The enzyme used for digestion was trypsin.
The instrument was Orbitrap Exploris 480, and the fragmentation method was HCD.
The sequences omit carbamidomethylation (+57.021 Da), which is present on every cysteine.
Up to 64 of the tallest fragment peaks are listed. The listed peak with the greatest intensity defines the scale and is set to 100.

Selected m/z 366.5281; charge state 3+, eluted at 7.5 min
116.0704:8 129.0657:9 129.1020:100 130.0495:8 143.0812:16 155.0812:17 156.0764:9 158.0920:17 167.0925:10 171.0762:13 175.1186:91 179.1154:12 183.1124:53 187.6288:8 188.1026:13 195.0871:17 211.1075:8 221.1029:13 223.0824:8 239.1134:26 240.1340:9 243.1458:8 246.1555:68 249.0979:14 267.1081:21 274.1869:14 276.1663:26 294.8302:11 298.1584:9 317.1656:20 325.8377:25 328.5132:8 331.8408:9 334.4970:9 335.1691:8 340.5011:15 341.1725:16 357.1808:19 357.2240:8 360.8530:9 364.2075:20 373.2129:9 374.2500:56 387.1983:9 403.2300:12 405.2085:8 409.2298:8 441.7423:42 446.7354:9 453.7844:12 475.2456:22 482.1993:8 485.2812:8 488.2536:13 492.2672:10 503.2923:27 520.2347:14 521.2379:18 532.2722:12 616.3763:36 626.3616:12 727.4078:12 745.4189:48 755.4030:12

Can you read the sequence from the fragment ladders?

Taking the precursor at m/z 366.5281 with its charge of 3+, we get a neutral mass of 1096.562 Da.

The y-ion series, read from the C-terminus, with a start of 19.018 (water plus a proton):
y1 175.1186: +156.1008 = R
y2 246.1555: +71.0369 = A
y3 374.2500: +128.0945 = K
y4 503.2923: +129.0423 = E
y5 616.3763: +113.0840 = L/I
y6 745.4189: +129.0426 = E
Last y -> MH+ (whole peptide): 352.15 = an open gap

From these steps alone: {352.15}ELEKAR. Mass does not tell L from I, so L stands for either.

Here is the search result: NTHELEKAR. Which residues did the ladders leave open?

NTH weighs 352.150, for the gap of 352.15.
Total: 1096.563 Da calculated, 1096.562 Da from the precursor.

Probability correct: 99%
Peak annotations: 158.0920: y1-NH3+ | 175.1186: y1+ | 179.1154: y3-NH3++ | 187.6288: y3++ | 188.1026: a2+ | 221.1029: internal TH-H2O | 239.1134: internal TH | 243.1458: y4-H2O++ | 246.1555: y2+ | 249.0979: internal HE-H2O | 267.1081: internal HE | 294.8302: y7+++ | 328.5132: y8+++ | 357.2240: y3-NH3+ | 360.8530: p-NH3+++ | 364.2075: y6-H2O++ | 373.2129: y6++ | 374.2500: y3+ | 441.7423: y7++ | 482.1993: b4+ | 485.2812: y4-H2O+ | 492.2672: y8++ | 503.2923: y4+ | 616.3763: y5+ | 727.4078: y6-H2O+ | 745.4189: y6+